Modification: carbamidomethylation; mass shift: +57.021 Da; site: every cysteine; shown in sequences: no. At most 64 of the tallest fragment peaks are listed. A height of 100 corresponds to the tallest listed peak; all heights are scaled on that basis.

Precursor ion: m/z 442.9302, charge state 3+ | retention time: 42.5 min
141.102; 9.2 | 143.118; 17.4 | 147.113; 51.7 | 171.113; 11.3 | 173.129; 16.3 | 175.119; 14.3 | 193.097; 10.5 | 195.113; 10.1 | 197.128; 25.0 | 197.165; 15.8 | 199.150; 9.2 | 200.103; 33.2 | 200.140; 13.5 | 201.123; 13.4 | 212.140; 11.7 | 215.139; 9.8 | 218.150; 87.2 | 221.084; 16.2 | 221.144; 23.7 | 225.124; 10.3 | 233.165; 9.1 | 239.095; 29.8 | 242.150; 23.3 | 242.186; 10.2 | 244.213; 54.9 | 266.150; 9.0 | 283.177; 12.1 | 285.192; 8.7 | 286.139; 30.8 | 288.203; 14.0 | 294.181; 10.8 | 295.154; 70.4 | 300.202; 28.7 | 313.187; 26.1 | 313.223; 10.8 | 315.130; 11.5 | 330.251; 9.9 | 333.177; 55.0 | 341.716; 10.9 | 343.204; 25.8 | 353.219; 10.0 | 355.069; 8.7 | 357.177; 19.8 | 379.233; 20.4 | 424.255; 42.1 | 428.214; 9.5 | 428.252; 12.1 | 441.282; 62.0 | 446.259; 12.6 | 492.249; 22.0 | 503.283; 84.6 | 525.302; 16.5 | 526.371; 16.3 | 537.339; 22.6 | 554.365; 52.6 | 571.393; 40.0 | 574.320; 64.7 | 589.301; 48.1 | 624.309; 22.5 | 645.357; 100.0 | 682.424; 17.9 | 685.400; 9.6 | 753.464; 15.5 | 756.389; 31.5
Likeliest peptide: KLAQLQAAGIDAK
Confidence: firm
Mods: none
Calculated monoisotopic mass: 1325.7667 Da
Precursor mass error: +1.6 ppm
Backbone bonds with an ion: 11 of 12
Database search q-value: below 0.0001
Measured neutral mass: 1325.769 Da
Marked peaks:
143.118 → int GI-CO
147.113 → y1
171.113 → int GI
200.103 → int AQ
200.140 → y2-H2O
201.123 → y2-NH3
212.140 → b4-H2O++
218.150 → y2
221.144 → b4++
242.150 → int QL
242.186 → b2
286.139 → int GID
313.187 → int LAQ
313.223 → b3
333.177 → y3
341.716 → b6++
357.177 → int AGID
424.255 → b4-NH3
428.252 → y4-H2O
441.282 → b4
446.259 → y4
503.283 → y5
526.371 → a5
537.339 → b5-NH3
554.365 → b5
574.320 → y6
645.357 → y7
682.424 → b6
753.464 → b7
756.389 → y8-NH3

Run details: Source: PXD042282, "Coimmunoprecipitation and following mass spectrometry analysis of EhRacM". The sample originates from Entamoeba histolytica HM-1:IMSS. The sample: strain: HM-1:IMSS; material: trophozoites; genotype: HA-EhRacM overexpression; treatment: DSP crosslinking; medium: BIS medium; extract: anti-HA co-immunoprecipitation eluate. The proteins underwent trypsin digestion. MS/MS acquired on Orbitrap Fusion Lumos.